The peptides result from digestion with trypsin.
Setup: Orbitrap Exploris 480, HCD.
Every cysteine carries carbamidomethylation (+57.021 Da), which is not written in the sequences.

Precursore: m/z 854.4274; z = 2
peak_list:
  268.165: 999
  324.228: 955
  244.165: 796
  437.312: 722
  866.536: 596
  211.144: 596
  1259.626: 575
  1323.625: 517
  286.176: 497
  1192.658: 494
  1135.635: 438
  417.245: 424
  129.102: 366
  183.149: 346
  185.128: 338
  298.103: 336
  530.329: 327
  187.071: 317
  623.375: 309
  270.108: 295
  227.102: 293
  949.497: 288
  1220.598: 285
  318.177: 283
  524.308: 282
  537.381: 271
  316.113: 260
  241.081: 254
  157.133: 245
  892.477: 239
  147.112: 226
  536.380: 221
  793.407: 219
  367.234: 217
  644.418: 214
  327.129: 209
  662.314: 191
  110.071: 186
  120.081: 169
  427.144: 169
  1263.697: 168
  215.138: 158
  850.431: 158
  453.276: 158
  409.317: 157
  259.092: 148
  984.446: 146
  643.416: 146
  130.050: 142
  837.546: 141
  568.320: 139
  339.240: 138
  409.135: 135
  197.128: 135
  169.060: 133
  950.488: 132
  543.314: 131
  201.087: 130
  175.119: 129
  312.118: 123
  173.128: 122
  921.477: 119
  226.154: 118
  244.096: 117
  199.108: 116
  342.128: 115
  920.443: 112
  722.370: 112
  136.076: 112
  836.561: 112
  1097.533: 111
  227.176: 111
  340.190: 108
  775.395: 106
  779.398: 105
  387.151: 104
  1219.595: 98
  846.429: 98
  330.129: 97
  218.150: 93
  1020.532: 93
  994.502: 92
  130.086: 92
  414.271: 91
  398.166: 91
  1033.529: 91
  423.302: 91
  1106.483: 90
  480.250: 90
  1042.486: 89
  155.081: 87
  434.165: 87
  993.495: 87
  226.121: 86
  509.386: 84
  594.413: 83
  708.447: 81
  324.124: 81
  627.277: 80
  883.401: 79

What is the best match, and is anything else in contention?
EGEEAGPGDPLLEAVPK, 0.99

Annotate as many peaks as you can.
y1: 147.11
y2: 244.17
y4: 414.27
y5: 543.31
y8: 866.54
y11: 1135.64
y11 2+: 568.32
y12: 1192.66
y13: 1263.70
b2: 187.07
b3: 316.11
y1-H2O: 129.10
y1-NH3: 130.09
y2-H2O: 226.15
b2-H2O: 169.06
b3-H2O: 298.10
b4-H2O: 427.14
internal-AGP: 226.12
internal-AVP: 268.17
internal-PGD: 270.11
internal-EEA-H2O: 312.12
internal-PLL: 324.23
internal-GPGD: 327.13
internal-EEA: 330.13
internal-GEEA: 387.15
internal-PLLEA: 524.31
internal-PLLEAV: 623.38